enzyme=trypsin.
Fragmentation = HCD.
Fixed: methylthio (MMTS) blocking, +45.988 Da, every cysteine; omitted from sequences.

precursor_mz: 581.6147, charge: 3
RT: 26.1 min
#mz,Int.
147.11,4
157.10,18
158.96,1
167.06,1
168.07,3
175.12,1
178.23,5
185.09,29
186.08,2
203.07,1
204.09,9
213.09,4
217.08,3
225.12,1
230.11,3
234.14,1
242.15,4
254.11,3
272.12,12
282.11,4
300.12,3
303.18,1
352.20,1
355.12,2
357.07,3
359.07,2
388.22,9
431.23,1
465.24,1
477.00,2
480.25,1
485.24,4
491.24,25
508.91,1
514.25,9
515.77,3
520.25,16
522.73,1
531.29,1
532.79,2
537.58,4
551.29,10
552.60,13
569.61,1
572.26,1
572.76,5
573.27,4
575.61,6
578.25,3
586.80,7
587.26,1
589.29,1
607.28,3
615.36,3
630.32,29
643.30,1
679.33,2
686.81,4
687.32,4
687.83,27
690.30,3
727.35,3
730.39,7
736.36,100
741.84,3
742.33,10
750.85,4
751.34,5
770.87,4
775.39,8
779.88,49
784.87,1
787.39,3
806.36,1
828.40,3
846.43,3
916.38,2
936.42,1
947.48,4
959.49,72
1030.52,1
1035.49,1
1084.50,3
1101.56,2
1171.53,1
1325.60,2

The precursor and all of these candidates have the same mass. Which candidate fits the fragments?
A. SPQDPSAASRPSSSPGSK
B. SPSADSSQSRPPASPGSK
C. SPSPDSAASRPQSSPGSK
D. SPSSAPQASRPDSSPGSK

The answer is C.

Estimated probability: 0.99
Ion assignments: y1 at 147.11 | y2 at 234.14 | y4 at 388.22 | y8 at 787.39 | y10 at 1030.52 | y10++ at 515.77 | y11 at 1101.56 | y11++ at 551.29 | y12++ at 586.80 | y13++ at 630.32 | y14++ at 687.83 | y15++ at 736.36 | y15+++ at 491.24 | y16++ at 779.88 | y16+++ at 520.25 | y17++ at 828.40 | y17+++ at 552.60 | b2 at 185.09 | b3 at 272.12 | y14-NH3++ at 679.33 | y15-H2O++ at 727.35 | y16-H2O++ at 770.87 | b3-H2O at 254.11 | b11-H2O at 1035.49 | a2 at 157.10 | precursor-H2O+++ at 575.61 | internal DS at 203.07 | internal PD at 213.09 | internal SAA at 230.11 | internal SPD-H2O at 282.11 | internal SPD at 300.12